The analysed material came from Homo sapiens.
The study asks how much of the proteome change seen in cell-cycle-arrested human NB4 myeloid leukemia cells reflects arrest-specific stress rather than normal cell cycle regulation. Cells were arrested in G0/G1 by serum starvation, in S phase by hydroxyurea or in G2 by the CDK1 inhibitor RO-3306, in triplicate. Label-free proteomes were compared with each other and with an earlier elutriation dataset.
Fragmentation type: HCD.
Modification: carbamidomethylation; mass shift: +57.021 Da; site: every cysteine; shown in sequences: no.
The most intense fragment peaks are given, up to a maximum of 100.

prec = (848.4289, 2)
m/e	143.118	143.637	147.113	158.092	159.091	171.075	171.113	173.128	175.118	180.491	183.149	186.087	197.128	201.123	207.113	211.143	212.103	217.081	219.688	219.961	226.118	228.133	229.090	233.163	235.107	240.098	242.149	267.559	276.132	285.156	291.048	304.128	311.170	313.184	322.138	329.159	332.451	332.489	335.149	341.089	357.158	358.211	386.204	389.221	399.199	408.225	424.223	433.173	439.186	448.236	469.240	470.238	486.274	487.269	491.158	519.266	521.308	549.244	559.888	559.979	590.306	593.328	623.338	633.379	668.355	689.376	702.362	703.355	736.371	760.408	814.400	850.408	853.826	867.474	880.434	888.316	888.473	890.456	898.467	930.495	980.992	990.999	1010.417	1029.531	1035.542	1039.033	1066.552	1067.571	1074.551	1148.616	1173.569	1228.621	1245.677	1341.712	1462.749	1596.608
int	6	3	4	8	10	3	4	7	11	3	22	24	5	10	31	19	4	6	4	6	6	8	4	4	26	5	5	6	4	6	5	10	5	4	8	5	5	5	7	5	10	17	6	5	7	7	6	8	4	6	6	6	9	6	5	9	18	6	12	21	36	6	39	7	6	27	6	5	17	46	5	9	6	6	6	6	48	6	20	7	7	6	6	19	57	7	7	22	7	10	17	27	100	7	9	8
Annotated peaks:
y11	1245.677
y9	1035.542
y8	888.473
y7	760.408
y11++	623.338
y5	590.306
a2	207.113
y6	689.376
b2	235.107
internal PL-CO	183.149
internal PL	211.143
internal PLF	358.211
y1	175.118
b3-H2O	304.128
y10	1148.616
y4	519.266
internal PLFQ	486.274
y1-NH3	158.092
b3	322.138
b4-H2O	433.173
y2	335.149
internal AV-CO	143.118
internal SQ[+0.9840]	217.081
y3	448.236
internal AVA	242.149
internal AVAA	313.184
internal FQ	276.132
internal AV	171.113
Candidate sequences:
- SFSQ[+0.9840]PLFQAVAAICR	firm
Modifications: deamidation on Q4
Molecular formula: C76H118N20O22S
Calculated monoisotopic mass: 1694.8450 Da
Bond coverage: 13 of 14
From protein: Fermitin family homolog 3 (FERMT3, Q86UX7)
Protein's organism: Homo sapiens
Neutral mass: 1694.843 Da
Order not shown by the fragments: S1-F2